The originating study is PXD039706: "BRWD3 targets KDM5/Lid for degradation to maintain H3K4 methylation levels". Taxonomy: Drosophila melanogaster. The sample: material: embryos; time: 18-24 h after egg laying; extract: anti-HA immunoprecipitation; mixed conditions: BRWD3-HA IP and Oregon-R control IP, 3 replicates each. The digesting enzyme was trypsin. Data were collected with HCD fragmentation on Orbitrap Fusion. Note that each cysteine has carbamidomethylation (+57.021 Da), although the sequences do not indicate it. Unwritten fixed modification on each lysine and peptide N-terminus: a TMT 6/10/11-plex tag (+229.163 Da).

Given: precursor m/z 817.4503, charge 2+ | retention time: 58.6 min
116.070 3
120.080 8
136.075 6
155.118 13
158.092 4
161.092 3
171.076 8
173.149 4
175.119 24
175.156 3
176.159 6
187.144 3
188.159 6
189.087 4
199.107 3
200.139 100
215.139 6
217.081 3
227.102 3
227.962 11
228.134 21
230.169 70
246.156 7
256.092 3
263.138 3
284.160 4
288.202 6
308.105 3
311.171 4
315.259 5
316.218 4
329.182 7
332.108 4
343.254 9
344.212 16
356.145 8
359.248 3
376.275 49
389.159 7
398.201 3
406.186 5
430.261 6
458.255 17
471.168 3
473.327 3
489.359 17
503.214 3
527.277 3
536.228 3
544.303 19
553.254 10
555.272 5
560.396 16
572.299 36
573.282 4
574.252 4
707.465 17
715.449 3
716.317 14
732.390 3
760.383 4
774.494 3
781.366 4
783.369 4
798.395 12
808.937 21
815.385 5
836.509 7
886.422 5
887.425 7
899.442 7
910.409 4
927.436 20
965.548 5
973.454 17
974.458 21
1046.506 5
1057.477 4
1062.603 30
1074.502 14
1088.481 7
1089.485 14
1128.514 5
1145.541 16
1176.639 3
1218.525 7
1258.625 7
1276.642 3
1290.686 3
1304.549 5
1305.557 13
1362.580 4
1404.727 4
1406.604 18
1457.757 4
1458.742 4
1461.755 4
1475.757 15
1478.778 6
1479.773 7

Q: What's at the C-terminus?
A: Lysine, written K.

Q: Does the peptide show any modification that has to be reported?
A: No, none.

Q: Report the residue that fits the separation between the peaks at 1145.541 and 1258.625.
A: Observed difference: 113.084. Matching residue: leucine or isoleucine (L/I). Residue mass: 113.084.

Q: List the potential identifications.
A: NNNPEEFAIK
ID confidence: confident, 99%
Other candidates: none close

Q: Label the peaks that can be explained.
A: 120.080 is immonium F | 230.169 is whole tag | 316.218 is a1 | 344.212 is b1 | 356.145 is int PEE | 359.248 is y1-NH3 | 376.275 is y1 | 430.261 is a2 | 458.255 is b2 | 489.359 is y2 | 503.214 is int PEEF | 544.303 is a3 | 555.272 is b3-NH3 | 560.396 is y3 | 572.299 is b3 | 574.252 is int PEEFA | 707.465 is y4 | 781.366 is b5-NH3 | 798.395 is b5 | 808.937 is p-NH3^2 | 836.509 is y5 | 899.442 is a6 | 910.409 is b6-NH3 | 927.436 is b6 | 965.548 is y6 | 1046.506 is a7 | 1057.477 is b7-NH3 | 1062.603 is y7 | 1074.502 is b7 | 1128.514 is b8-NH3 | 1145.541 is b8 | 1176.639 is y8 | 1258.625 is b9 | 1290.686 is y9